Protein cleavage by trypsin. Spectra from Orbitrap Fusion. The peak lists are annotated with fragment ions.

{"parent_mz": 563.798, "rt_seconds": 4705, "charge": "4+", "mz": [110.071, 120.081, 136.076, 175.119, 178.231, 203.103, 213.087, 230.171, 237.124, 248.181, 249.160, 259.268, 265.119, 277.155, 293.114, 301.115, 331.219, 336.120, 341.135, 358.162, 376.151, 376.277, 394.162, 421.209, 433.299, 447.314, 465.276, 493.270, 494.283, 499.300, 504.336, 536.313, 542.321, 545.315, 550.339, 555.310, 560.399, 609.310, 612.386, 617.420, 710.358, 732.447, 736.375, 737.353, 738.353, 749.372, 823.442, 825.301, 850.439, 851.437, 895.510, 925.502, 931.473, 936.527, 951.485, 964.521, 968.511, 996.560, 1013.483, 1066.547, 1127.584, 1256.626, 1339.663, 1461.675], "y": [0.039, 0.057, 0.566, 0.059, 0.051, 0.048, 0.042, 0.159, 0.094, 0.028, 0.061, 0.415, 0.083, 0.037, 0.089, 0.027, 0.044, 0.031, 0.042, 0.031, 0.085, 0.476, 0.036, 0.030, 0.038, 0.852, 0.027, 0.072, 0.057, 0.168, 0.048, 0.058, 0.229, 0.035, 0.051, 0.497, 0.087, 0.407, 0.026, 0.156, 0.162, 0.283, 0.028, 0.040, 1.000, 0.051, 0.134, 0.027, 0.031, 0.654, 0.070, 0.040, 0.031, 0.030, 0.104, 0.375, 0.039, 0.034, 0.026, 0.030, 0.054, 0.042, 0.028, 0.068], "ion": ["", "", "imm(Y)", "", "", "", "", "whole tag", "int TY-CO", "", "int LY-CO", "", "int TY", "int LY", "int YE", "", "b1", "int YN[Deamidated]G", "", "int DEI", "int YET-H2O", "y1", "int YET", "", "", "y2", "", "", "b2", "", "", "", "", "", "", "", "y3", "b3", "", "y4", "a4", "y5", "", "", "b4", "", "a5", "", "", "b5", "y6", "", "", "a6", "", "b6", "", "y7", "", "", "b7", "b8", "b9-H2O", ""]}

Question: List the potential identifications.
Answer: [TMT6plex]-TYDEILYETYN[Deamidated]GIAK[TMT6plex] (prob. 99%)

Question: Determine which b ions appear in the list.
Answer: b1, b2, b3, b4, b5, b6, b7 and b8.

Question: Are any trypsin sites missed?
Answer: Missed sites: 0.